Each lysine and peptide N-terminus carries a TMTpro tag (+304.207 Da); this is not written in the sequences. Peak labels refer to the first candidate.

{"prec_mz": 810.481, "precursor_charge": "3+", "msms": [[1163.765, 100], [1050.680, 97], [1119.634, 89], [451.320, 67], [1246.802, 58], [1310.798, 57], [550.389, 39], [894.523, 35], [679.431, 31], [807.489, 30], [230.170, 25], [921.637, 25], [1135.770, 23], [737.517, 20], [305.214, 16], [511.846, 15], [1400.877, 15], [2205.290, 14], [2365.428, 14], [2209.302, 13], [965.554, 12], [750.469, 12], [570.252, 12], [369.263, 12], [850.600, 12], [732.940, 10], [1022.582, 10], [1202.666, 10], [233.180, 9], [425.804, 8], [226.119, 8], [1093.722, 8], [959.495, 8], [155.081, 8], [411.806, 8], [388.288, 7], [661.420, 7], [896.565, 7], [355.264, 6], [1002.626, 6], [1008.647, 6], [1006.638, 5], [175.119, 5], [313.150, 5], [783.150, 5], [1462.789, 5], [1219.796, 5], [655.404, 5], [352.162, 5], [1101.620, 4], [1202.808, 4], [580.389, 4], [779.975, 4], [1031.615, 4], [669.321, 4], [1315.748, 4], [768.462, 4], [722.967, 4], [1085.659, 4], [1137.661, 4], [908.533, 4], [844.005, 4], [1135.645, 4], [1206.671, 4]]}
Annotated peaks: 155.081 [internal-PG]; 226.119 [internal-PGA]; 305.214 [intact tag]; 313.150 [internal-PGAS]; 369.263 [b1(2+)]; 425.804 [b2(2+)]; 451.320 [y1]; 550.389 [y2]; 661.420 [y3-18]; 679.431 [y3]; 732.940 [b8(2+)]; 737.517 [b1]; 750.469 [y4]; 768.462 [b9(2+)]; 807.489 [y5]; 850.600 [b2]; 894.523 [y6]; 921.637 [b3]; 965.554 [y7]; 1022.582 [y8]; 1050.680 [b4]; 1101.620 [y9-18]; 1119.634 [y9]; 1135.770 [a5]; 1163.765 [b5]; 1202.666 [y10-64]; 1246.802 [b6-64]; 1310.798 [b6]; 1315.748 [y11-64]; 1400.877 [b8-64]
Sequence: KIAELM[Oxidation]PGASGAEVK
Certainty: confident, 99%
PTMs: oxidation on M6
Calculated mass: 2428.4181 Da
Share of listed intensity explained: 78%
Bond coverage: 14 of 14
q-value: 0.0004
From protein: 26S proteasome regulatory subunit 8 (Psmc5, P62196)
Taxon: Mus musculus
Neutral mass: 2428.421 Da
Stretches of unproven order: none

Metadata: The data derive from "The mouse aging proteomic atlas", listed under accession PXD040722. The sample derives from Mus musculus. Recorded for this sample: strain: C57BL/6J; genotype: wild type; mixed in run: ages 6, 15, 24 and 30 months. The digestion used trypsin. The data come from Orbitrap Fusion Lumos.